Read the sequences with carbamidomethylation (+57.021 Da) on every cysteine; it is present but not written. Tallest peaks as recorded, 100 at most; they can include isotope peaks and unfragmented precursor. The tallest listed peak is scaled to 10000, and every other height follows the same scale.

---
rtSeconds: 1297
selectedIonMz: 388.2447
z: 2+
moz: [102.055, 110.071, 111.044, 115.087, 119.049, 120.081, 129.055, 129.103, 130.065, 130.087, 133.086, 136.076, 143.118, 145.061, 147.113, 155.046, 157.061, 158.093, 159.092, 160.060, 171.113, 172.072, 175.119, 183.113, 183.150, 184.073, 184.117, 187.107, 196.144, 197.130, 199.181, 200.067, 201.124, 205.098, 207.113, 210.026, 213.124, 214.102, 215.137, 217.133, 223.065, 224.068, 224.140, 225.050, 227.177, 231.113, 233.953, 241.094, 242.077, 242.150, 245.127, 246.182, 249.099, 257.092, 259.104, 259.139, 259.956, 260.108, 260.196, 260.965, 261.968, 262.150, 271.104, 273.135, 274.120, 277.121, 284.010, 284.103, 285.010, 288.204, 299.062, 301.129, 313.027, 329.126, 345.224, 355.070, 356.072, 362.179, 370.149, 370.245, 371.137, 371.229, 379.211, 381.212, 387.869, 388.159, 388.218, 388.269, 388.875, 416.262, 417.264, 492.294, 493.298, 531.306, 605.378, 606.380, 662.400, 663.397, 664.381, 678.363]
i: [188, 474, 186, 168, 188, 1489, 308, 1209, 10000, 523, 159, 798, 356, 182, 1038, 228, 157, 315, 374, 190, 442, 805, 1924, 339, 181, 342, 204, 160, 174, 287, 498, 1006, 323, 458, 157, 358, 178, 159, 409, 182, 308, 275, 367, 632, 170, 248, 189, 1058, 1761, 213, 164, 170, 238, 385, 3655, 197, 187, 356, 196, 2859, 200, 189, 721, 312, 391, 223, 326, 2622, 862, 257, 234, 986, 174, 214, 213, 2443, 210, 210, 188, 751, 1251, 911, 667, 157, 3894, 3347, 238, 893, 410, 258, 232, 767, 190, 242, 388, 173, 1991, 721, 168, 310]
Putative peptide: LGLLGFR
ID confidence: leaning
Other contenders: IGLIGFR - doubtful
These differ only by I and L, which have the same mass.
What each peak is (top candidate): [(120.081, "imm F"), (143.118, "a2"), (158.093, "y1-NH3"), (171.113, "b2"), (175.119, "y1"), (362.179, "y3-NH3"), (379.211, "y3"), (492.294, "y4"), (493.298, "y4 iso1"), (605.378, "y5"), (606.380, "y5 iso1"), (662.400, "y6")]

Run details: Species sampled: Vibrio cholerae O1 biovar El Tor str. N16961. The sample: strain: N16961; material: membrane fraction; fraction: gel band 10. The protease used was trypsin. Mass spectrometer used: Orbitrap Fusion Lumos.